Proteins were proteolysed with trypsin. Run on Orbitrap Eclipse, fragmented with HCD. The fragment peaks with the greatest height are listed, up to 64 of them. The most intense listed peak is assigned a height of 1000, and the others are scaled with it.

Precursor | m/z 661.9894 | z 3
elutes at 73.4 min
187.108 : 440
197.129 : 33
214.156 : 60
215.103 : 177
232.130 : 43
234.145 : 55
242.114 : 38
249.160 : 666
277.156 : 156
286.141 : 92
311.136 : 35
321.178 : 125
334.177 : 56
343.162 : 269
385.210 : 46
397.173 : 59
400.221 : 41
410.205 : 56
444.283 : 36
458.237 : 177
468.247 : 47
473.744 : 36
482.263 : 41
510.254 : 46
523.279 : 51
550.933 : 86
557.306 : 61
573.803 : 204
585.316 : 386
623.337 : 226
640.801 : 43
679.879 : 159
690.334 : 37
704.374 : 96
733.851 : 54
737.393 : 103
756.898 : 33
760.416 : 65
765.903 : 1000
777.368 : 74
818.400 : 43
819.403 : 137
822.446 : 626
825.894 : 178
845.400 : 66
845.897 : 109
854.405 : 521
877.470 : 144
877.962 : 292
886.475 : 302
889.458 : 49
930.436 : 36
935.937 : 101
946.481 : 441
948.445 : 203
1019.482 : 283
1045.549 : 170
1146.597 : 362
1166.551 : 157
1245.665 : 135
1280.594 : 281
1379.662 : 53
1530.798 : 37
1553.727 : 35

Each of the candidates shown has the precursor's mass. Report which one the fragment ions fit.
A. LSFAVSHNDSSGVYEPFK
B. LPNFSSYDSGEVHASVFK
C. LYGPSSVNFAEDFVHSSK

Choice C, LYGPSSVNFAEDFVHSSK. Count of matched b and y ions: 2 for A, 3 for B and 22 for C.

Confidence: firm, 99%
Matched peaks: a2 (249.160), y16^2 (854.405), y9 (1019.482), b12 (1280.594), y8 (948.445), y15^2 (825.894), y4 (458.237), y10 (1166.551), b2 (277.156), y7 (819.403), y3 (321.178), y16-NH3^2 (845.897), y17^2 (935.937), y15^3 (550.933), y14^2 (777.368), y16-H2O^2 (845.400), y5 (557.306), b3 (334.177), y7^2 (410.205), y2 (234.145), y13^2 (733.851), y12 (1379.662), y11^2 (640.801), b8 (818.400), internal GPS (242.114), y12^2 (690.334), y8-H2O (930.436), y14 (1553.727)
Likely also present: DVQIGDIVTVGEC(+57.02)RPLSK/3 at m/z 662.69, with b2 (215.103), b3 (343.162), y4 (444.283), y6 (760.416), y7 (889.458), y8 (946.481), y9 (1045.549), y10 (1146.597), y11 (1245.665), y14 (1530.798)